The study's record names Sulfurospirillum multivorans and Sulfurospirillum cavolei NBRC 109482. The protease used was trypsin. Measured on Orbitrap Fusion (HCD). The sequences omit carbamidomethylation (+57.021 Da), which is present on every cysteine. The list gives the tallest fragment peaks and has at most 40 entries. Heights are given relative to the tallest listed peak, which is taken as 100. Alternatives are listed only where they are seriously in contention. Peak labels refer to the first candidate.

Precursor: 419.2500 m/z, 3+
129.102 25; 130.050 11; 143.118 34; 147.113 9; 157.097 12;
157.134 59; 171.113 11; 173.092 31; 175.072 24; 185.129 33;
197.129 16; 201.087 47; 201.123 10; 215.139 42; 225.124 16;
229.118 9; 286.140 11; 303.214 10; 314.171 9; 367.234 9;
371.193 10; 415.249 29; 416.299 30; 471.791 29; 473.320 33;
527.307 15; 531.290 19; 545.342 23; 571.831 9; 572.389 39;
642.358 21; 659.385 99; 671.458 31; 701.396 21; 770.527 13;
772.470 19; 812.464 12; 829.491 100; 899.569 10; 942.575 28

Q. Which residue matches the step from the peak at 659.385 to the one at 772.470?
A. The separation is 113.085, consistent with leucine or isoleucine (L/I) at residue mass 113.084.

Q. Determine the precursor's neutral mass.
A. M = (m/z − 1.00728) × 3 = 1254.728 Da.

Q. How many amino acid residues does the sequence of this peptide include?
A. 11 residues long.

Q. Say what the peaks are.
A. [(147.113, "y1"), (303.214, "y2"), (416.299, "y3"), (545.342, "y4"), (659.385, "y5"), (772.470, "y6"), (829.491, "y7"), (415.249, "y7^2"), (942.575, "y8"), (471.791, "y8^2"), (571.831, "y10^2"), (185.129, "b2"), (314.171, "b3"), (129.102, "y1-H2O"), (642.358, "y5-NH3"), (812.464, "y7-NH3"), (527.307, "y9-H2O^2"), (157.134, "a2"), (143.118, "int(LG-CO)"), (171.113, "int(LG)"), (173.092, "int(AE-CO)"), (201.087, "int(AE)"), (371.193, "int(AELG)")]

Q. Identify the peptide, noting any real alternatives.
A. LAELGINELRK (99%)

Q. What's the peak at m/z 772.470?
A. The ion at m/z 772.470 is y6, corresponding to the last 6 residues (INELRK), charge 1+.

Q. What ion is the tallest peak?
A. mz=829.491; ion=y7; description=the last 7 residues (GINELRK), charge 1+

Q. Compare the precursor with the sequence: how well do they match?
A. Compared with the calculated m/z (419.2505), the error amounts to -1.1 ppm.

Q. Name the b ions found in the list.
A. b2 and b3.